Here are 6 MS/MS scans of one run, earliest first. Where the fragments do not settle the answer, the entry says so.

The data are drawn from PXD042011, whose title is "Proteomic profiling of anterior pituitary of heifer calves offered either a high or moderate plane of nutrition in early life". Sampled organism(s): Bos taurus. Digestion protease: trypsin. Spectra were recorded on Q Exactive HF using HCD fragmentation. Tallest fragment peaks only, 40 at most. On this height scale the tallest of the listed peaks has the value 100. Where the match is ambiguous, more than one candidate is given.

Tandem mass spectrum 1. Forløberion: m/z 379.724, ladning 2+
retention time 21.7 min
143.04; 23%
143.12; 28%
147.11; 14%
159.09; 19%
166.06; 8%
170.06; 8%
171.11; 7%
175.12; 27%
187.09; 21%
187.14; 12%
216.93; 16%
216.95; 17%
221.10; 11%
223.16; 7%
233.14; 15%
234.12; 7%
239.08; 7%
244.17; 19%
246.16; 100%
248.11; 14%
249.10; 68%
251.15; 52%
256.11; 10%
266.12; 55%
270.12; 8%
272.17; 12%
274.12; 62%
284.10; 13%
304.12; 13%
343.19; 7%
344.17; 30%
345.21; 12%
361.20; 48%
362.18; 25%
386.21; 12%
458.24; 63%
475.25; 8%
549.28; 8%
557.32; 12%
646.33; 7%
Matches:
#1 LGLVNDK 35%
#2 something else 65%
Explained peaks: 147.11 y1+ +K | 475.25 y4+ +VND | 171.11 b2+ +LG | 143.12 a2+

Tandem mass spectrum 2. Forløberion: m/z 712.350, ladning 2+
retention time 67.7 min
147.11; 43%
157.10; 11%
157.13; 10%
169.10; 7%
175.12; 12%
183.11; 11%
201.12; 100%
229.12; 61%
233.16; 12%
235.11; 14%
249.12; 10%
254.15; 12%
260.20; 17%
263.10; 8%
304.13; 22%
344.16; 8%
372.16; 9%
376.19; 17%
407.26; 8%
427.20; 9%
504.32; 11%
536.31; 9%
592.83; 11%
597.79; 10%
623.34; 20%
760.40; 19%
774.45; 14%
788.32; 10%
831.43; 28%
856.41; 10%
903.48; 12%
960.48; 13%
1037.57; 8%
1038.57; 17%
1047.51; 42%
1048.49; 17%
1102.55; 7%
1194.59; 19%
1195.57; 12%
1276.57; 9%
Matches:
#1 EPYMEGVNPFIK 95%
Explained peaks: 147.11 y1+ +K | 260.20 y2+ +I | 407.26 y3+ +F | 504.32 y4+ +P | 774.45 y7+ +GVN | 903.48 y8+ +E | 372.16 b3-H2O+ | 788.32 b7-H2O+
Probable second peptide in the scan: DLFSEAHSEFLK (2+, m/z 711.85): 229.12 b2+ | 376.19 b3+ | 536.31 y4+ | 623.34 y5+ | 760.40 y6+ | 960.48 y8+ | 1047.51 y9+ | 1194.59 y10+

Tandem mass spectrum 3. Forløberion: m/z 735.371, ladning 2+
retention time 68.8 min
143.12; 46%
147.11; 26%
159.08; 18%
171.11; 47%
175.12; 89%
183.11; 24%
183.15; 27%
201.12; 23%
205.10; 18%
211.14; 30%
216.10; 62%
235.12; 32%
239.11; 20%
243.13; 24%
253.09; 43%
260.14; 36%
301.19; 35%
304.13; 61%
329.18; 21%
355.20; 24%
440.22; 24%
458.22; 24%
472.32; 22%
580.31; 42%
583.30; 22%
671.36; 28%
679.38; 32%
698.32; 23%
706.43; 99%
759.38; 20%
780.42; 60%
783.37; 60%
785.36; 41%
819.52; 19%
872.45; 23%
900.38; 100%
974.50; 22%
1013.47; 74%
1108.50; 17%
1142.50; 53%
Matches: none found
A peptide near this m/z would explain some peaks: TGGLEIDSDFGGFR (2+, m/z 735.85): 159.08 b2+ | 175.12 y1+ | 216.10 b3+ | 329.18 b4+ | 458.22 b5+ | 583.30 y5+ | 785.36 y7+ | 900.38 y8+ | 1013.47 y9+ | 1142.50 y10+

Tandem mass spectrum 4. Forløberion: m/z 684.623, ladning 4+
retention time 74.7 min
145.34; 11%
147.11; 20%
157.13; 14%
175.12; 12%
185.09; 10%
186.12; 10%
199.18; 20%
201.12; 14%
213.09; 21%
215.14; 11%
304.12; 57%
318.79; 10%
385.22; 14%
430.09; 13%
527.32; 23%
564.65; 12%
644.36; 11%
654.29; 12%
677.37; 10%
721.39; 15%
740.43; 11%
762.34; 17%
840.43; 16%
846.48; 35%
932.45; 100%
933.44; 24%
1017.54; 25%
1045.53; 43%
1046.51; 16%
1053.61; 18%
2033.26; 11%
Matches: no confident match

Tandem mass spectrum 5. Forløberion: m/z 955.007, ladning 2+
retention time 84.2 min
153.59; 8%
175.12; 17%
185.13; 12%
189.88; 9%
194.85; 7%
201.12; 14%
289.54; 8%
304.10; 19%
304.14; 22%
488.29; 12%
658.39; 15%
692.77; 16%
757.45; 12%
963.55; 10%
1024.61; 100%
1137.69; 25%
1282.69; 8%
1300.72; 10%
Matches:
#1 AYDGTTYLPGIVGLNNIK 90%
Explained peaks: 488.29 y4+ | 658.39 y6+ +GL | 757.45 y7+ +V | 1024.61 y10+ +PGI | 1137.69 y11+ +L

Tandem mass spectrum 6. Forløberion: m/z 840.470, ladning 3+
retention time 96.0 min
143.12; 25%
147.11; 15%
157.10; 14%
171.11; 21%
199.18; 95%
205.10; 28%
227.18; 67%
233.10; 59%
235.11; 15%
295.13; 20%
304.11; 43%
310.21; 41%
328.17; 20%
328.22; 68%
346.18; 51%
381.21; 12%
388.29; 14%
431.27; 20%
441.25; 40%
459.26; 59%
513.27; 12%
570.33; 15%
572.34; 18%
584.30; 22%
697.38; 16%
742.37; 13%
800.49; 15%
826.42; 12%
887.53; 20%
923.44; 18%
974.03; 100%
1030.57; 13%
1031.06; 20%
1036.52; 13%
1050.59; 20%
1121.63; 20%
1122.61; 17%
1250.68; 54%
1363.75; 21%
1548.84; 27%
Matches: unassigned